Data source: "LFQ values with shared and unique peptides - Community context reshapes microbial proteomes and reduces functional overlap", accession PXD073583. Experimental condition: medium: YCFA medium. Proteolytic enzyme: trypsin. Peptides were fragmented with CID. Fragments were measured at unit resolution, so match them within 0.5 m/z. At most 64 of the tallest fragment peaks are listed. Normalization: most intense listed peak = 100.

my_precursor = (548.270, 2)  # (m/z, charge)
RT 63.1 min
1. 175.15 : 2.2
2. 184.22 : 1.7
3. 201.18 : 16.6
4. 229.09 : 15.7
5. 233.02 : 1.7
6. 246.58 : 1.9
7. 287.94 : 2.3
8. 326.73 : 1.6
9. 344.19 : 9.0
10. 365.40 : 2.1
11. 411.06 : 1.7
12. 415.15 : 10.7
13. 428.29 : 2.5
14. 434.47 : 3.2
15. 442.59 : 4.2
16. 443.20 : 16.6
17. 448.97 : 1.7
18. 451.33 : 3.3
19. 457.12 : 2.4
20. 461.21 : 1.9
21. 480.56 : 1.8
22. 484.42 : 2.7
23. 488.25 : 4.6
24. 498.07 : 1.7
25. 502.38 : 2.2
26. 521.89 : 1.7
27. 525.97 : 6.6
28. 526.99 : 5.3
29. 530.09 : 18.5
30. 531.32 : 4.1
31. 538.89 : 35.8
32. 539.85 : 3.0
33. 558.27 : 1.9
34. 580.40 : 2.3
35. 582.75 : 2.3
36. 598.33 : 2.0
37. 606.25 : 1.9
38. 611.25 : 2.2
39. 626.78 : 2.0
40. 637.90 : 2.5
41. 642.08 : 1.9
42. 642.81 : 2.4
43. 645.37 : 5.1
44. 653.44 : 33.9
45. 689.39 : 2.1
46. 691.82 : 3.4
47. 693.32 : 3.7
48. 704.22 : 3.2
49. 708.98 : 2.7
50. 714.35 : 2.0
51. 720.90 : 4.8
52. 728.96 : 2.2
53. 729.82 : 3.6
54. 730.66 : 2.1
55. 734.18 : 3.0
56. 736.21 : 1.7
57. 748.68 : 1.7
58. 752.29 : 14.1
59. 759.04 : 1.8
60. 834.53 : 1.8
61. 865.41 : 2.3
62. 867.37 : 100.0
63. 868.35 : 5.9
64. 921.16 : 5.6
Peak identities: 175.15 = y1, 201.18 = a2, 229.09 = b2, 344.19 = b3, 415.15 = a4, 443.20 = b4, 451.33 = y3, 538.89 = parent-H2O++, 645.37 = b6, 653.44 = y5, 752.29 = y6, 867.37 = y7, 868.35 = y7 13C
Candidates:
#1 DIDVDSYLR: 0.99
Mods: none | Molecular formula: C47H74N12O18 | Calculated monoisotopic mass: 1094.5244 Da | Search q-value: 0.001 | Measured neutral mass: 1094.525 Da | Stretches of unproven order: D1-I2, D5-S6, Y7-L8